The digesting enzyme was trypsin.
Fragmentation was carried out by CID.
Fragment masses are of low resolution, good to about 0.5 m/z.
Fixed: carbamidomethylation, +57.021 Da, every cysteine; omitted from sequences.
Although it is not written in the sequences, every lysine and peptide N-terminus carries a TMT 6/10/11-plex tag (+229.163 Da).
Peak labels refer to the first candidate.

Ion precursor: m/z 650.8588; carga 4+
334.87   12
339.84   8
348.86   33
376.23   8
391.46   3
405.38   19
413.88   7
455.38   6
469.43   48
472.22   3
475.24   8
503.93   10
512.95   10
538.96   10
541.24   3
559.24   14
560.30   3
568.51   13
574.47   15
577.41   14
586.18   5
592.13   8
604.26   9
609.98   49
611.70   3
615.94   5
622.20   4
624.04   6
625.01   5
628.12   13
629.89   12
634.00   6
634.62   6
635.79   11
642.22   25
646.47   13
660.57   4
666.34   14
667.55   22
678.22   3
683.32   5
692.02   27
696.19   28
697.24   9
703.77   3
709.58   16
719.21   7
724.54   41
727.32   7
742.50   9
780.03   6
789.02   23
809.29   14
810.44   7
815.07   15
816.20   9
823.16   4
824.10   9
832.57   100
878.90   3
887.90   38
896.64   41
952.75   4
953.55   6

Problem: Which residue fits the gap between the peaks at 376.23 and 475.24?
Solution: The step is 99.01; valine (V) has residue mass 99.07 and matches it.

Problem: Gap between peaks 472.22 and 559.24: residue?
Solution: Observed 87.02, residue mass 87.03, matched to serine (S).

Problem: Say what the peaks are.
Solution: y1 = 376.23 | y2 = 475.24 | y3 = 604.26 | y4 = 719.21 | y5^2+ = 538.96 | y6^2+ = 574.47 | y7^2+ = 609.98 | y8^2+ = 667.55 | y9^2+ = 724.54 | y10^2+ = 789.02 | y11^2+ = 832.57 | y12^2+ = 896.64 | y13^3+ = 635.79 | b2 = 472.22 | b3 = 559.24 | b4 = 696.19 | b4^2+ = 348.86 | b5 = 809.29 | b5^2+ = 405.38 | b6^2+ = 469.43 | b7^2+ = 512.95 | b8^2+ = 577.41 | b10^2+ = 692.02 | b11^2+ = 727.32 | b13^3+ = 628.12 | y3-18 = 586.18 | b3-18 = 541.24 | b4-18 = 678.22 | parent-18^4+ = 646.47 | b3 isotope = 560.30 | b4 isotope = 697.24 | b5 isotope = 810.44

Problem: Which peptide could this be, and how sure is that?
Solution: ELSHLQSENDAAKDEVK
Confidence: almost certain, 99%
Lower-ranked matches: -

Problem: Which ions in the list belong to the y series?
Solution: y1, y2, y3, y4, y5, y6, y7, y8, y9, y10, y11, y12 and y13.

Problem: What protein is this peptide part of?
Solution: Kinesin heavy chain isoform 5A (Kif5a, P33175), residues 469 to 485.